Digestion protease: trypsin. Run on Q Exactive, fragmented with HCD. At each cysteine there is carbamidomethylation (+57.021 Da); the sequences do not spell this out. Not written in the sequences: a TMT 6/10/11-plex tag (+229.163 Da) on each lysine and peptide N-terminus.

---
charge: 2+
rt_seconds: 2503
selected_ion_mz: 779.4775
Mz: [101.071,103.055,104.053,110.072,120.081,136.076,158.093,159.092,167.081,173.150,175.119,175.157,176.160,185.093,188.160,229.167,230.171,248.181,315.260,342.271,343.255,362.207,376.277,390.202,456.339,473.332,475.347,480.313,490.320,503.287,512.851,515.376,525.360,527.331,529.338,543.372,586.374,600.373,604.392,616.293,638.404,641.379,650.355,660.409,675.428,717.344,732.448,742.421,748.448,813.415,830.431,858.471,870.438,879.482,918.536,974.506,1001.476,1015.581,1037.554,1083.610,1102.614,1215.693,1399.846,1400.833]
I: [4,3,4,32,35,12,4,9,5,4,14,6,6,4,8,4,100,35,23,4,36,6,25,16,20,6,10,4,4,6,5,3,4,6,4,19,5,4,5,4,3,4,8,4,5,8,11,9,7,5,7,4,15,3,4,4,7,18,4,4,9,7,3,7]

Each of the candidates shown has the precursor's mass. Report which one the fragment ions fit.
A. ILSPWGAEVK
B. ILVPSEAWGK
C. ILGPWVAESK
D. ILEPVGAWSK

A: ILSPWGAEVK.

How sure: 99%
Marked peaks: Imm-W at 159.092; tag ion at 230.171; a(1) at 315.260; b(1) at 343.255; y(1) at 376.277; b(2) at 456.339; y(2) at 475.347; a(3) at 515.376; b(3)-H2O at 525.360; b(3) at 543.372; y(3)-H2O at 586.374; y(3) at 604.392; y(4) at 675.428; y(5) at 732.448; y(6) at 918.536; y(7) at 1015.581; b(8) at 1083.610; y(8) at 1102.614; y(9) at 1215.693